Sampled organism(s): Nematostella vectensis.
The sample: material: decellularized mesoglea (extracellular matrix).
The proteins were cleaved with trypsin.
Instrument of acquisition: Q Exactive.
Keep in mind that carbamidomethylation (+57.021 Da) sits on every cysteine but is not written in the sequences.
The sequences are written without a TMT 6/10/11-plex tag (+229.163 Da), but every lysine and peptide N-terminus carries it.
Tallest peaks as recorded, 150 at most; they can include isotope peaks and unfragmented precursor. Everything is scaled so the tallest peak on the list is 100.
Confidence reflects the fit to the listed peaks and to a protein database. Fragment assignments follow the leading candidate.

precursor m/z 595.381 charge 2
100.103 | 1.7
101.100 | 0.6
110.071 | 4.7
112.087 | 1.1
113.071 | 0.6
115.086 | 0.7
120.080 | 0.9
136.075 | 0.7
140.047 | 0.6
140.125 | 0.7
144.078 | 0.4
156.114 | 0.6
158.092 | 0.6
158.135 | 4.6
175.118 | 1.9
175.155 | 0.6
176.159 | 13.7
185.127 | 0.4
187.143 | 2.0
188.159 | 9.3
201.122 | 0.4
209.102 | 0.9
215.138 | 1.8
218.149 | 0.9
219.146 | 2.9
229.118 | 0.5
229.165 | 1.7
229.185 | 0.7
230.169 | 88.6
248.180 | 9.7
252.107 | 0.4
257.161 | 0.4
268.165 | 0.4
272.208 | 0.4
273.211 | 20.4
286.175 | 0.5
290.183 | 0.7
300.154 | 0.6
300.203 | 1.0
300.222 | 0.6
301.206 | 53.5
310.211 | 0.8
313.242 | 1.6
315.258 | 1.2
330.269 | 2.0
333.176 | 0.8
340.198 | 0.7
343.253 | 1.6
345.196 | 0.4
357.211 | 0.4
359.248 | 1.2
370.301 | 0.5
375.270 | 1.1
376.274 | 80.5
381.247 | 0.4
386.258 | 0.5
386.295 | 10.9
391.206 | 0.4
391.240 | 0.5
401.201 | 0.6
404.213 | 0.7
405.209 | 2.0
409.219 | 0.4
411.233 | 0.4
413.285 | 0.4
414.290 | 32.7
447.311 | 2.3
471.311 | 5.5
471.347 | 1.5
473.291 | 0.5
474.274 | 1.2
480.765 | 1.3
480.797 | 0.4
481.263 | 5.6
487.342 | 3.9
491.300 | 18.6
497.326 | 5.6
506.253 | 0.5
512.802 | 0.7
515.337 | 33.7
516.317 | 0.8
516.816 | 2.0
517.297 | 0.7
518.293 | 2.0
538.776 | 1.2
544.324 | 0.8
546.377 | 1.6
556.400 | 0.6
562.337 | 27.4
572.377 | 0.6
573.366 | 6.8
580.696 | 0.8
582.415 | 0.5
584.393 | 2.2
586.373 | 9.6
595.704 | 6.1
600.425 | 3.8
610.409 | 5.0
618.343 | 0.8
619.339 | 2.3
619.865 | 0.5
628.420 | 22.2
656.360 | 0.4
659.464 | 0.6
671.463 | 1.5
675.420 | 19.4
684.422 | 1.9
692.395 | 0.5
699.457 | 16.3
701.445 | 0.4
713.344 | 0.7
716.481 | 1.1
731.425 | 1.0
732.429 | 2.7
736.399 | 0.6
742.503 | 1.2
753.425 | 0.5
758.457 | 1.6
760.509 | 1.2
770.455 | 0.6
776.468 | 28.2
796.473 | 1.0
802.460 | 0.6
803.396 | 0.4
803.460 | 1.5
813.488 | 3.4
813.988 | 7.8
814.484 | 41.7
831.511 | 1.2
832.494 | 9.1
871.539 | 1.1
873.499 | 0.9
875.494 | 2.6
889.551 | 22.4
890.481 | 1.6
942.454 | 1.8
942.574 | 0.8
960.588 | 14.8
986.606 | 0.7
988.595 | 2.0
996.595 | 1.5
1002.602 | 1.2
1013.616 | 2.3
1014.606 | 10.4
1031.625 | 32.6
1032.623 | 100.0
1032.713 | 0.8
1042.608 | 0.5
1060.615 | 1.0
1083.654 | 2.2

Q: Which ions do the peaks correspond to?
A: 230.169 = tag ion | 376.274 = y1 | 301.206 = b1 | 814.484 = b6 | 515.337 = b3 | 414.290 = b2 | 776.468 = y5 | 562.337 = y3 | 889.551 = y6 | 628.420 = b4 | 273.211 = a1 | 675.420 = y4 | 491.300 = y2 | 699.457 = b5 | 386.295 = a2 | 586.373 = precursor-H2O 2+ | 497.326 = b3-H2O | 610.409 = b4-H2O | 487.342 = a3 | 600.425 = a4 | 187.143 = int. LT-CO | 215.138 = int. LT | 758.457 = y5-H2O | 671.463 = a5 | 359.248 = y1-NH3 | 474.274 = y2-NH3 | 871.539 = y6-H2O | 796.473 = b6-H2O | 544.324 = y3-H2O | 300.154 = int. LAD | 401.201 = int. TLAD | 473.291 = y2-H2O | 286.175 = int. TLA | 185.127 = int. LA | 268.165 = int. TLA-H2O

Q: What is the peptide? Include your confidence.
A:
1) ALTLADK - almost certain, 99%

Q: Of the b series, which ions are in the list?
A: b1, b2, b3, b4, b5 and b6.